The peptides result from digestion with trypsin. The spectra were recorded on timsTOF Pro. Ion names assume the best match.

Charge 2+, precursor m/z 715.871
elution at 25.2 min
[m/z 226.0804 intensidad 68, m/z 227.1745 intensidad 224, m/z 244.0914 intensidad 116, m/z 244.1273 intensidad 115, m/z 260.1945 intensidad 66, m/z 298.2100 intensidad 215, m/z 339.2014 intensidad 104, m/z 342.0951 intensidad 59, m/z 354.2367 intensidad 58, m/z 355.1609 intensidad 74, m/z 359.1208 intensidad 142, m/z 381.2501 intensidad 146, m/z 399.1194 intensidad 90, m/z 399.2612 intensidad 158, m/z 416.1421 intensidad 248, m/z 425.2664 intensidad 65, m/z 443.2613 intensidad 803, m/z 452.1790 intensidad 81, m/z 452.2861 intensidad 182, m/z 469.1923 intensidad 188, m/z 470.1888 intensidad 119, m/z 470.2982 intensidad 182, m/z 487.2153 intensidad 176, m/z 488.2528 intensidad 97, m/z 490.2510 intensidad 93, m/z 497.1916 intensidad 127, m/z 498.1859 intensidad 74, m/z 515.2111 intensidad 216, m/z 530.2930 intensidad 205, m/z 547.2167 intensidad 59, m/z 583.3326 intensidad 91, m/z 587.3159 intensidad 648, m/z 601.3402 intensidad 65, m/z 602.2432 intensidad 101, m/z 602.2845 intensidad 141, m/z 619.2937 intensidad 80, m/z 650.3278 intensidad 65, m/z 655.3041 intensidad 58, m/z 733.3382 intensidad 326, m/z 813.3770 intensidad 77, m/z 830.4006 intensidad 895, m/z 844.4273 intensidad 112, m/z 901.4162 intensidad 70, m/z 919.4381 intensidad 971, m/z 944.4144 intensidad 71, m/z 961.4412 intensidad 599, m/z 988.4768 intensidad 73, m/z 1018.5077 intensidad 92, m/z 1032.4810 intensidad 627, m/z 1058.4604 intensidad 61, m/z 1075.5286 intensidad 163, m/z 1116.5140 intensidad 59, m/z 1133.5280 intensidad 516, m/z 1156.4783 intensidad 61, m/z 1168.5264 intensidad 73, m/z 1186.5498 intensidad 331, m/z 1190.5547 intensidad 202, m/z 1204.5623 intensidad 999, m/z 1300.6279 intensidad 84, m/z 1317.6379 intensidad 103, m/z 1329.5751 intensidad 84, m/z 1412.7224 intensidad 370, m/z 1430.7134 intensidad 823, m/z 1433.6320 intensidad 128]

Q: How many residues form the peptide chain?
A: It has 14 residues.

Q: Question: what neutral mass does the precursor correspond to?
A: 1429.727 Da. Working: subtract the proton mass 1.00728 from the m/z, then multiply by 2.

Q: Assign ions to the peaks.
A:
| m/z | ion |
|---|---|
| 226.0804 | int(NE-H2O) |
| 227.1745 | b2 |
| 244.0914 | int(NE) |
| 244.1273 | int(ATA) |
| 298.2100 | b3 |
| 381.2501 | b4-H2O |
| 399.2612 | b4 |
| 443.2613 | y4 |
| 452.2861 | b5-H2O |
| 470.2982 | b5 |
| 530.2930 | y5 |
| 583.3326 | b6-H2O |
| 587.3159 | y6 |
| 601.3402 | b6 |
| 650.3278 | y13-H2O^2 |
| 813.3770 | y8-NH3 |
| 830.4006 | y8 |
| 844.4273 | b8 |
| 944.4144 | y9-NH3 |
| 961.4412 | y9 |
| 988.4768 | b10 |
| 1032.4810 | y10 |
| 1133.5280 | y11 |
| 1186.5498 | y12-H2O |
| 1204.5623 | y12 |
| 1300.6279 | y13-NH3 |
| 1317.6379 | y13 |

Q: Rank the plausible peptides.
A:
  LIATAMNEGSPQAK	very high, 99%

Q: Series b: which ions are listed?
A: b2, b3, b4, b5, b6, b8 and b10.

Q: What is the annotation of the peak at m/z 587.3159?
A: m/z: 587.3159 | Ion: y6 | Description: the last 6 residues (GSPQAK), charge 1+